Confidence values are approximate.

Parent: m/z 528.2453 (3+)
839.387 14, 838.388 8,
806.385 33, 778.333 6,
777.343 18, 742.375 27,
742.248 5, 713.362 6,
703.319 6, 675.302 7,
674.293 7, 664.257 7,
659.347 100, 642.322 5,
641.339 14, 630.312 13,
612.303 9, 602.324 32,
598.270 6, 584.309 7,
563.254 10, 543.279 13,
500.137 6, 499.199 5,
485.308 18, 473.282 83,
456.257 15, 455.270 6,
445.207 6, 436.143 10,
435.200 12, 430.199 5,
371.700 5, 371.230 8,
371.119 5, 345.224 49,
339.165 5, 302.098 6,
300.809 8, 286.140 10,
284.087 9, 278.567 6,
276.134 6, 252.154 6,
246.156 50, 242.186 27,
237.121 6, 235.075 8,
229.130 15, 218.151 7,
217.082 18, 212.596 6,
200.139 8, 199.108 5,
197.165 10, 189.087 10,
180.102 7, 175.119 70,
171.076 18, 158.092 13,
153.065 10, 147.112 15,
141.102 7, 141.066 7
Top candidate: LKEGDSM[Oxidation]M[Oxidation]GEQVAR (99%)
PTMs: oxidation on M7 and oxidation on M8; Chemical formula: C62H107N19O25S2; Monoisotopic mass: 1581.7127 Da; Intensity explained: 63%; Bond coverage: 11 of 13; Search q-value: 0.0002; Source protein: Prostaglandin reductase 1 (Ptgr1, P97584); Taxon: Rattus norvegicus; Measured neutral mass: 1581.714 Da; Residues whose order the peaks leave open: L1-K2, G4-D5
Interpreted peaks:
659.347	y6
473.282	y4
175.119	y1
246.156	y2
345.224	y3
806.385	y7
602.324	y5
242.186	b2
777.343	b7
229.130	y2-NH3
456.257	y4-NH3
641.339	y6-H2O
158.092	y1-NH3
630.312	b6
543.279	b5
612.303	b6-H2O
284.087	internal EGD-H2O
371.230	b3
235.075	internal SM[Oxidation]
584.309	y5-H2O
455.270	y4-H2O
302.098	internal EGD
642.322	y6-NH3

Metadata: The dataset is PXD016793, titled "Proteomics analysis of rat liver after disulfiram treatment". Biological source: Rattus norvegicus. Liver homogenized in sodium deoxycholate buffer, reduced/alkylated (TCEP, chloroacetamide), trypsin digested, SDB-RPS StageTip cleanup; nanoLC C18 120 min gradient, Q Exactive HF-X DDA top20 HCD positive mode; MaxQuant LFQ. For digestion, trypsin was used. Fragmentation | HCD.